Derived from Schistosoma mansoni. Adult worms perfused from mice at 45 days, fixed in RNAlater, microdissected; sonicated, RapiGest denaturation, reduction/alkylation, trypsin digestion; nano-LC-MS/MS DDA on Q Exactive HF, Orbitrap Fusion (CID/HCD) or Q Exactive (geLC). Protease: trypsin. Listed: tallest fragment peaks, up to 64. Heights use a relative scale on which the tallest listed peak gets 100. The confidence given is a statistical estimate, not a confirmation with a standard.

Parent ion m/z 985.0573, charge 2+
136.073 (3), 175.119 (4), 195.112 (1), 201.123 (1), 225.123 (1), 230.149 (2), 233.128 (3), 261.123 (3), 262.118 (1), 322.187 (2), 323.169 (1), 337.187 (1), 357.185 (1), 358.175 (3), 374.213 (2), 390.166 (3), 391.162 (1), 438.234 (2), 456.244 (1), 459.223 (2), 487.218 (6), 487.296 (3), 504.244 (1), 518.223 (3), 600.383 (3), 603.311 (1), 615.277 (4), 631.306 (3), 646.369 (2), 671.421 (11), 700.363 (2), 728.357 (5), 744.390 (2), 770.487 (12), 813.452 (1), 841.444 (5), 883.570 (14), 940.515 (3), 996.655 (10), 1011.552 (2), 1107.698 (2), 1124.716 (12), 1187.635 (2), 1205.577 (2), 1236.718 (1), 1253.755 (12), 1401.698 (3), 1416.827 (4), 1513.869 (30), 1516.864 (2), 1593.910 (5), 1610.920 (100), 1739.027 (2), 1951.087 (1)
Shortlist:
* ETKPPYEQLLVALLQAR: very strong, 99%
Mods: none
Formula: C90H149N23O26
Calculated monoisotopic mass: 1968.1044 Da
Explained intensity: 88%
Backbone bonds with an ion: 14 of 16
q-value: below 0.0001
Measured neutral mass: 1968.100 Da
Residues whose order the peaks leave open: E1-T2, Q15-A16
Labelled peaks: 175.119 = y(1), 374.213 = y(3), 487.296 = y(4), 600.383 = y(5), 671.421 = y(6), 770.487 = y(7), 883.570 = y(8), 996.655 = y(9), 1124.716 = y(10), 1253.755 = y(11), 1416.827 = y(12), 1513.869 = y(13), 1610.920 = y(14), 1739.027 = y(15), 456.244 = b(4), 357.185 = y(3)-NH3, 1107.698 = y(10)-NH3, 1236.718 = y(11)-NH3, 1593.910 = y(14)-NH3, 438.234 = b(4)-H2O, 195.112 = PP internal, 230.149 = TK internal, 233.128 = PY-CO internal, 261.123 = PY internal, 358.175 = PPY internal, 390.166 = PYE internal, 487.218 = PPYE internal, 518.223 = PYEQ internal, 615.277 = PPYEQ internal, 631.306 = PYEQL internal, 728.357 = PPYEQL internal, 744.390 = PYEQLL internal, 136.073 = Y immonium